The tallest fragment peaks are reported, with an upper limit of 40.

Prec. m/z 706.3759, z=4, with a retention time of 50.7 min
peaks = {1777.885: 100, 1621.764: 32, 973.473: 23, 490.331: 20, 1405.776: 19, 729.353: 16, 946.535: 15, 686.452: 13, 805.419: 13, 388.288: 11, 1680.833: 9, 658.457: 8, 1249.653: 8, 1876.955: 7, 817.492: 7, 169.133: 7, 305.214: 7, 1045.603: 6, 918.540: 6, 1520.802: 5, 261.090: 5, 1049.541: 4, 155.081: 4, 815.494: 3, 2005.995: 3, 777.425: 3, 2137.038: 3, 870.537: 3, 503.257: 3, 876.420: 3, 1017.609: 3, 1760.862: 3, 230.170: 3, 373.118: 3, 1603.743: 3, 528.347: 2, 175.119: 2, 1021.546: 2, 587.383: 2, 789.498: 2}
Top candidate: K[TMTpro]GPVMEVPC[Carbamidomethyl]DK[TMTpro]PFPEEQAR, 85%; or [TMTpro]-KGPVMEVPC[Carbamidomethyl]DK[TMTpro]PFPEEQAR, 15%
Positional isomers that this scan does not fully resolve.
Elemental formula: C112[13C]14H202N28[15N]4O36S2 | Matched intensity: 80% | Bond coverage: 14 of 18 | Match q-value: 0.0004 | From protein: Calcium/calmodulin-dependent protein kinase kinase 1 (Camkk1, P97756) | Location: 235-253 | Stretches of unproven order: K1-G2, P14-E15, E16-A18
Identified fragments (best match): 155.08 -> int(GP), 175.12 -> y1, 261.09 -> int(ME), 305.21 -> tag ion, 373.12 -> int(PC[Carbamidomethyl]D), 490.33 -> b2, 503.26 -> y4, 587.38 -> b3, 658.46 -> a4, 686.45 -> b4, 729.35 -> y6, 789.50 -> a5, 805.42 -> int(PC[Carbamidomethyl]DK[TMTpro]), 817.49 -> b5, 876.42 -> y7, 918.54 -> a6, 946.54 -> b6, 973.47 -> y8, 1017.61 -> a7, 1045.60 -> b7, 1049.54 -> int(PC[Carbamidomethyl]DK[TMTpro]PF), 1405.78 -> y9, 1520.80 -> y10, 1680.83 -> y11, 1760.86 -> y12-NH3, 1777.89 -> y12, 1876.96 -> y13, 2006.00 -> y14, 2137.04 -> y15

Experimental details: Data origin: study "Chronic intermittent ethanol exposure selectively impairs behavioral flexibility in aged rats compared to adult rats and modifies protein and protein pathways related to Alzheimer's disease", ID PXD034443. Sample organism: Rattus norvegicus. The sample: material: hippocampus; time: young adult (8 weeks old at start); tmt mix: ethanol gavage and water gavage rats; fraction: 21. Digestion protease: trypsin. Spectra were acquired on Q Exactive HF.